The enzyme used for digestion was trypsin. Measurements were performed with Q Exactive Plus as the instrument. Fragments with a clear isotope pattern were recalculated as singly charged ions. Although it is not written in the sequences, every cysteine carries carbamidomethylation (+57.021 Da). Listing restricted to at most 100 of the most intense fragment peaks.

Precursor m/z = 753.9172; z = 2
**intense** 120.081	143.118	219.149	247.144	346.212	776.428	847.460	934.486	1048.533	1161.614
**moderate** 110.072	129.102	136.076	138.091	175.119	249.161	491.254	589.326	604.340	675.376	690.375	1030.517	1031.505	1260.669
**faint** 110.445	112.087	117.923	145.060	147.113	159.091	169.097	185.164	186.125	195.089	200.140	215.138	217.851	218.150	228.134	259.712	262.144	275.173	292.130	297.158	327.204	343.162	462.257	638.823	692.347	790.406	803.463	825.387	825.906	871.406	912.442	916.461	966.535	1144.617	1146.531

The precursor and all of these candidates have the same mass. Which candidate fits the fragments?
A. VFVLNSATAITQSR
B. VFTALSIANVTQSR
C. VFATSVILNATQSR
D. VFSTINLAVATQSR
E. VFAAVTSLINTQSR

The answer is A, VFVLNSATAITQSR. b and y ions matched: 12 for A, 5 for B, 4 for C, 4 for D and 5 for E.

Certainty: confident, 99%
Fragment assignments: 175.119 is y1, 491.254 is y4, 604.340 is y5, 675.376 is y6, 776.428 is y7, 847.460 is y8, 934.486 is y9, 1048.533 is y10, 1161.614 is y11, 1260.669 is y12, 247.144 is b2, 346.212 is b3, 1030.517 is y10-H2O, 1031.505 is y10-NH3, 219.149 is a2, 200.140 is internal LN-CO, 215.138 is internal IT, 228.134 is internal LN, 327.204 is internal VLN, 112.087 is R-NH3 immonium, 120.081 is F immonium